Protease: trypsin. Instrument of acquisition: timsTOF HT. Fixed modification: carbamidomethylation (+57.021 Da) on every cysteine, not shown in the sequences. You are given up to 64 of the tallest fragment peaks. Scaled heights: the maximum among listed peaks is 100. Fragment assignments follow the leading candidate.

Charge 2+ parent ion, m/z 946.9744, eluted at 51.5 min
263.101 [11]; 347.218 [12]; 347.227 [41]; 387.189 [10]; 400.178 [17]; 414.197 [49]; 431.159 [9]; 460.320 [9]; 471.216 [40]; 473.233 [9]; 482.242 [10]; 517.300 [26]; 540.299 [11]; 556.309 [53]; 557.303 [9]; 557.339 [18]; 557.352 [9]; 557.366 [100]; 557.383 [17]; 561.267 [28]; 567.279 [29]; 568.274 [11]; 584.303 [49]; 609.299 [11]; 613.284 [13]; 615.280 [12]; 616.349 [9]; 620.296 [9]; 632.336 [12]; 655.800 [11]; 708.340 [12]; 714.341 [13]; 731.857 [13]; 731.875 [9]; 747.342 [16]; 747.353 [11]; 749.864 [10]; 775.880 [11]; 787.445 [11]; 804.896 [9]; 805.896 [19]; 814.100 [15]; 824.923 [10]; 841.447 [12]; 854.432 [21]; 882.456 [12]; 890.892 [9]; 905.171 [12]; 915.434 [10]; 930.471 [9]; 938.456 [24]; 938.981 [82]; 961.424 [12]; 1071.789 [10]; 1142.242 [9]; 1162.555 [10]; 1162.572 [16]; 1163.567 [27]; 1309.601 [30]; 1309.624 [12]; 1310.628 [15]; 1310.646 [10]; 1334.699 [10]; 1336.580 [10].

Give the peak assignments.
m/z 347.23: y3
m/z 414.20: b4
m/z 460.32: y4
m/z 471.22: b5
m/z 556.31: a6
m/z 557.37: y5
m/z 567.28: b6-NH3
m/z 584.30: b6
m/z 714.34: b7-NH3
m/z 731.86: y13-NH3++
m/z 804.90: y14++
m/z 854.43: y15++
m/z 938.46: precursor-NH3++
m/z 961.42: b9
m/z 1162.57: y10
m/z 1309.62: y11
m/z 1310.63: y11 iso1
m/z 1336.58: b12

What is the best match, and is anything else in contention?
ANVEGIFDDEM(ox)VPITVK [99%]

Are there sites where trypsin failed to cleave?
No missed cleavages.

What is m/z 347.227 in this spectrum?
For m/z 347.227, the assignment is y3: the last 3 residues (TVK), charge 1+.